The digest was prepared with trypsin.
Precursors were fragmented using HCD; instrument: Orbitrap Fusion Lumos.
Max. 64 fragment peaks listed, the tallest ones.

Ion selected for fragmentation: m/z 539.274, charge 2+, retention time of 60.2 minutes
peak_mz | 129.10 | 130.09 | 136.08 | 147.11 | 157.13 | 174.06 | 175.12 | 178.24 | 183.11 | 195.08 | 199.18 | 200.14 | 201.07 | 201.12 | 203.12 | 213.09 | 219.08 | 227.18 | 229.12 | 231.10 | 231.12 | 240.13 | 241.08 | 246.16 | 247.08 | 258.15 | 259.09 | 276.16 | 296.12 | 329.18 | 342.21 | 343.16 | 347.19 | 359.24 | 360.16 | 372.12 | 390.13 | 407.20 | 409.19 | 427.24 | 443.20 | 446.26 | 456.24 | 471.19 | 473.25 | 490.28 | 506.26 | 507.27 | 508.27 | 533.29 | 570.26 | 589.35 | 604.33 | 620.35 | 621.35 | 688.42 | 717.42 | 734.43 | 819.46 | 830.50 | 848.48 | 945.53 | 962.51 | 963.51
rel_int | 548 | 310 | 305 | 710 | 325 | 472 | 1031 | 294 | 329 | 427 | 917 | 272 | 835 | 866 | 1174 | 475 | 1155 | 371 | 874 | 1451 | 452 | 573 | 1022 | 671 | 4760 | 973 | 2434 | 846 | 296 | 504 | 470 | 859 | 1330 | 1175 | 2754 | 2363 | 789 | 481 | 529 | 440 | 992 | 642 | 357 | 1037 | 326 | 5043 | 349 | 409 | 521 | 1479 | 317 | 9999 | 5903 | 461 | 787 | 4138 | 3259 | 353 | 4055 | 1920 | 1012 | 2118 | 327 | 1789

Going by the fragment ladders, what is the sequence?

The precursor is at m/z 539.274, its charge is 2+, and its neutral mass is 1076.533 Da.

y series (read from the C-terminus; start 19.018, water plus a proton):
y1 175.12: +156.10 = R
y2 246.16: +71.04 = A
y3 359.24: +113.08 = L/I
y4 490.28: +131.04 = M
y5 589.35: +99.07 = V
y6 688.42: +99.07 = V
y7 819.46: +131.04 = M
Beyond the last y ion, up to the whole peptide (MH+): 258.08 = maybe E + E

b ions, from the N-terminus, starting at a proton (1.007):
b2 259.09: +258.08 = maybe E + E
b3 390.13: +131.04 = M

These steps get as far as {258.08}MVVMLAR, leaving the gaps open. I and L are not distinguished.

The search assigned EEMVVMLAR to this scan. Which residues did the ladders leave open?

258.08 = EE (calculated 258.085)
The whole peptide comes to 1076.536 Da, against 1076.533 measured.

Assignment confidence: secure
Fragment assignments:
- 175.12: y1
- 203.12: internal MV-CO
- 231.10: a2
- 231.12: internal MV
- 241.08: b2-H2O
- 246.16: y2
- 259.09: b2
- 342.21: y3-NH3
- 359.24: y3
- 372.12: b3-H2O
- 390.13: b3
- 471.19: b4-H2O
- 473.25: y4-NH3
- 490.28: y4
- 570.26: b5-H2O
- 589.35: y5
- 688.42: y6
- 819.46: y7
Apparently also in the isolation window: MDLIASVAEK, 2+, precursor 538.79. Ions: y1 147.11, b2 247.08, y2 276.16, y3 347.19, b3 360.16, y4 446.26, y5 533.29, y6 604.33, y7 717.42, y8 830.50, y9 945.53